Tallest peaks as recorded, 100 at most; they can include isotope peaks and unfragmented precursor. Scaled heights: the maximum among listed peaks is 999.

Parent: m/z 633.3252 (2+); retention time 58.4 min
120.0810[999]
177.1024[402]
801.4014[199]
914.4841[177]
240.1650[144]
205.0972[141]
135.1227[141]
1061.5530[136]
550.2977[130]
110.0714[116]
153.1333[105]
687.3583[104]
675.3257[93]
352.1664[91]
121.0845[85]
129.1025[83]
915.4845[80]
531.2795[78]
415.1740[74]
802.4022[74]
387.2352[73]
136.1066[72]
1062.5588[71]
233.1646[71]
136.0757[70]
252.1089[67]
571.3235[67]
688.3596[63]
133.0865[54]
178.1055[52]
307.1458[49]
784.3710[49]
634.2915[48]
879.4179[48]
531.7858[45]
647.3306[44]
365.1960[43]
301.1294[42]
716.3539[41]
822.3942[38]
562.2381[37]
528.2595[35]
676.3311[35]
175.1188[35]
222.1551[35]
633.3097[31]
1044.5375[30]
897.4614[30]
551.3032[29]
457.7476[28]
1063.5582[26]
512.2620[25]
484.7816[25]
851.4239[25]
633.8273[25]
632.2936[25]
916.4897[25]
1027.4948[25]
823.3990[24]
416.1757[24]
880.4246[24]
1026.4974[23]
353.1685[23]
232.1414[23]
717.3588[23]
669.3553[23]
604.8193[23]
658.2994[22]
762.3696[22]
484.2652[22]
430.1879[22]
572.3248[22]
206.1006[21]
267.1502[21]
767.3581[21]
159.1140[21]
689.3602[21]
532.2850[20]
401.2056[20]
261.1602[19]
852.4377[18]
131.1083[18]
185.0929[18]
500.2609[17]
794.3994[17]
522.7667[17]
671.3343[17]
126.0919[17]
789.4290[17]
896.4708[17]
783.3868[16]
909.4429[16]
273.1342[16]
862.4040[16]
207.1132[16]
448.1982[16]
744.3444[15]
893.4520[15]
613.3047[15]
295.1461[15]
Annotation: 110.07 is immonium H; 120.08 is immonium F; 121.08 is immonium F isotope; 135.12 is y1-H2O; 136.08 is immonium Y; 136.11 is y1-NH3; 153.13 is y1; 177.10 is a2; 178.11 is a2 isotope; 205.10 is b2; 206.10 is b2 isotope; 222.16 is y2-H2O; 233.16 is internal FL-CO; 240.17 is y2; 252.11 is internal NH; 261.16 is internal FL; 267.15 is internal FF-CO; 273.13 is internal HY-CO; 295.15 is internal FF; 301.13 is internal HY; 352.17 is b3; 353.17 is b3 isotope; 365.20 is internal LNH; 387.24 is y3; 401.21 is y6 2+; 415.17 is internal NHY; 416.18 is internal NHY isotope; 448.20 is internal HYF; 457.75 is y7 2+; 512.26 is internal FLNH; 522.77 is y8-NH3 2+; 528.26 is internal LNHY; 531.28 is y8 2+; 531.79 is y8 2+ isotope; 532.29 is y4-H2O; 550.30 is y4; 551.30 is y4 isotope; 604.82 is y9 2+; 687.36 is y5; 688.36 is a6; 689.36 is a6 isotope; 716.35 is b6; 717.36 is b6 isotope; 783.39 is y6-H2O; 784.37 is y6-NH3; 801.40 is y6; 802.40 is y6 isotope; 851.42 is a7; 879.42 is b7; 880.42 is b7 isotope; 896.47 is y7-H2O; 897.46 is y7-NH3; 914.48 is y7; 915.48 is y7 isotope; 916.49 is y7 2nd isotope; 1026.50 is b8; 1027.49 is b8 isotope; 1044.54 is y8-NH3; 1061.55 is y8; 1062.56 is y8 isotope; 1063.56 is y8 2nd isotope
Leading candidate: GFFLNHYFSK(+6.02) (very high)
PTMs: a heavy SILAC label on K10
Formula: C57[13C]6H82N14O14
Monoisotopic mass: 1264.6336 Da
Matched intensity: 81%
Bond coverage: 9 of 9
Source protein: Prostaglandin reductase-3 (Ptgr3, Q8BGC4)
Taxon: Mus musculus
Observed mass: 1264.636 Da

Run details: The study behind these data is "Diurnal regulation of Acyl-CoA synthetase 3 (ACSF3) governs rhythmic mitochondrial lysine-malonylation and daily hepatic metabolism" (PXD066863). Origin (species): Mus musculus. Liver extracts in 8 M urea with inhibitors, mixed with heavy SILAC reference, reduced, alkylated, LysC/trypsin digested, HLB desalted; anti-malonyl-lysine immunoaffinity enrichment; nanoLC C18 90-min gradient on Orbitrap Exploris 480. The proteins underwent trypsin digestion. The fragmentation method was HCD, and the measurements were made on Orbitrap Exploris 480.